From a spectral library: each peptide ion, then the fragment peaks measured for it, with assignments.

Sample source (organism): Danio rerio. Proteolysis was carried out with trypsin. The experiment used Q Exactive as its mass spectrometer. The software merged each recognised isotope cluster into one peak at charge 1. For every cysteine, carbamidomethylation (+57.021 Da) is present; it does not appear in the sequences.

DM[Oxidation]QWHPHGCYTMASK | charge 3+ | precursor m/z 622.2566
    101.071,"8" = imm. Q
    102.055,"4"
    110.072,"16" = imm. H
    116.070,"5"
    129.066,"3"
    129.102,"19" = y1-H2O
    130.086,"11" = y1-NH3
    136.076,"74" = imm. Y
    147.112,"18" = y1
    152.070,"3"
    157.133,"8"
    159.090,"3" = imm. W
    161.092,"4"
    171.076,"17"
    175.118,"11"
    181.061,"4"
    182.045,"22"
    185.092,"6"
    185.128,"4"
    186.087,"3"
    189.087,"19"
    199.071,"12" = b2-CH4SO
    213.032,"4"
    215.139,"5"
    216.134,"3" = y2-H2O
    217.082,"45"
    234.144,"11" = y2
    235.120,"15" = int(HP)
    243.095,"18"
    246.042,"4"
    263.069,"12" = b2
    305.180,"6" = y3
    324.144,"8" = int(WH)
    327.127,"3" = b3-CH4SO
    354.168,"3"
    380.143,"5"
    389.132,"4"
    391.126,"5" = b3
    406.158,"100" = b6^2
    452.203,"3" = int(QWH)
    453.208,"3"
    503.279,"4"
    527.744,"7"
    532.718,"5"
    562.914,"4"
    567.240,"3" = y10-H2O^2
    574.287,"3"
    575.237,"3"
    606.286,"7"
    620.276,"3"
    635.779,"3" = y11-H2O^2
    792.843,"4" = y13-H2O^2
    794.330,"4"
    802.859,"3"
    917.373,"11" = y8
    919.417,"5"
    1054.460,"4"
    1055.501,"9"
    1151.493,"38" = y10
    1288.548,"11" = y11
    1411.521,"4" = b11-H2O
    1474.630,"8" = y12
    1585.667,"15" = y13-NH3
    1585.679,"7"
Est. probability: 99%

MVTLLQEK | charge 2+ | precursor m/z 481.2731
    101.071,"5" = imm. Q
    102.055,"2" = imm. E
    104.053,"34" = imm. M
    110.072,"4"
    120.081,"22"
    129.066,"2"
    129.102,"12" = y1-H2O
    130.086,"4" = y1-NH3
    136.076,"11"
    147.113,"9" = y1
    155.118,"3"
    158.100,"40"
    173.128,"2" = int(VT-CO)
    175.118,"4"
    183.113,"2" = int(VT-H2O)
    185.165,"3"
    186.094,"2"
    187.144,"21" = int(TL-CO)
    193.097,"3"
    197.128,"6" = int(TL-H2O)
    199.180,"2" = int(LL-CO)
    201.123,"5" = int(VT)
    203.121,"100" = a2
    215.139,"18" = int(TL)
    219.116,"2"
    227.174,"2" = int(LL)
    228.134,"1"
    231.116,"21" = b2
    233.164,"9"
    235.109,"2"
    240.097,"2" = int(QE-H2O)
    240.134,"2"
    242.150,"8" = int(LQ)
    258.109,"4" = int(QE)
    258.145,"7" = y2-H2O
    261.158,"2"
    276.155,"8" = y2
    284.057,"6"
    293.114,"2"
    296.197,"3"
    314.152,"3" = b3-H2O
    324.678,"2"
    328.223,"5" = int(TLL)
    332.164,"4" = b3
    345.250,"2"
    371.195,"3" = int(LQE)
    386.203,"8" = y3-H2O
    387.186,"13" = y3-NH3
    404.214,"11" = y3
    409.219,"2"
    456.281,"3" = int(TLLQ)
    517.297,"26" = y4
    538.262,"2"
    589.349,"2"
    630.381,"12" = y5
    648.342,"8"
    701.321,"15"
    713.411,"3"
    731.429,"57" = y6
    741.407,"2"
    745.460,"2"
    748.418,"3"
    814.397,"2"
    830.494,"11" = y7
Est. probability: 99%